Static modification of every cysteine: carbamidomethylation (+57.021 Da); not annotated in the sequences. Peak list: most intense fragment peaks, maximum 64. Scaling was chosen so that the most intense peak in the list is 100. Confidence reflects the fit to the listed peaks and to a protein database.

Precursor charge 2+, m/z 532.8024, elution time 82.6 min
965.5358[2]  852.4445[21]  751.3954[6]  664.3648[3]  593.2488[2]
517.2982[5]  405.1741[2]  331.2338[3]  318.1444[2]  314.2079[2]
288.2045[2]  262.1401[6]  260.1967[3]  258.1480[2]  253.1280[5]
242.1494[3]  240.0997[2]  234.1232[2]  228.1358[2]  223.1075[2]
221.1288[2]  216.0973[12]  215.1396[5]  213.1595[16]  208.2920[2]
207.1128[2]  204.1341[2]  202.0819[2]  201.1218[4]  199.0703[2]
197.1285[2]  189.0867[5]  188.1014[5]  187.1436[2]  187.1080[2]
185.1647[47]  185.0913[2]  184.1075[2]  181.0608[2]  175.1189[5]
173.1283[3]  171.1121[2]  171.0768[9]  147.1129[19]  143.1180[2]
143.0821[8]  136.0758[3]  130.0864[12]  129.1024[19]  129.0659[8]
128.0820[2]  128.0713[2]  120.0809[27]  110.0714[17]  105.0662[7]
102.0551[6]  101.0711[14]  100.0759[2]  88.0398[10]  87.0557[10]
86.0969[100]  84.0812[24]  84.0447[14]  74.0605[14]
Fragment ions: y1 +K (147.1129); y2 +I (260.1967); y3 +A (331.2338); y5 +GE (517.2982); y6 +F (664.3648); y7 +S (751.3954); y8 +T (852.4445); y9 +L (965.5358); b2 +VL (213.1595); b3 +T (314.2079); y1-18 (129.1024); y1-17 (130.0864); a2 (185.1647); int(TS-18) (171.0768); int(LT-28) (187.1436); int(TS) (189.0867); int(LT-18) (197.1285); int(LT) (215.1396); int(FGEA) (405.1741); imm T (74.0605); imm E-18 (84.0447); imm K-17 (84.0812); imm L/I (86.0969); imm E (102.0551); imm F (120.0809)
Sequence: VLTSFGEAIK, 0.99
Mods: none
Formula: C49H81N11O15
Theoretical neutral mass: 1063.5914 Da
Precursor error: -1.0 ppm
Explained intensity: 69%
Backbone bonds with an ion: 8 of 9
Protein: Hemoglobin subunit beta (LOC100222646, A0A674H620)
Taxon: Taeniopygia guttata
Measured neutral mass: 1063.590 Da
Residues the ladder does not order: G6-E7

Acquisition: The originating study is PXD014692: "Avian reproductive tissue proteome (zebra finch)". Source organism: Taeniopygia guttata. Sample conditions: run type: fraction series; extract: RIPA buffer protein extract, SDS-PAGE in-gel tryptic digest. Proteolysis: trypsin. Instrument = Q Exactive; fragmentation = HCD.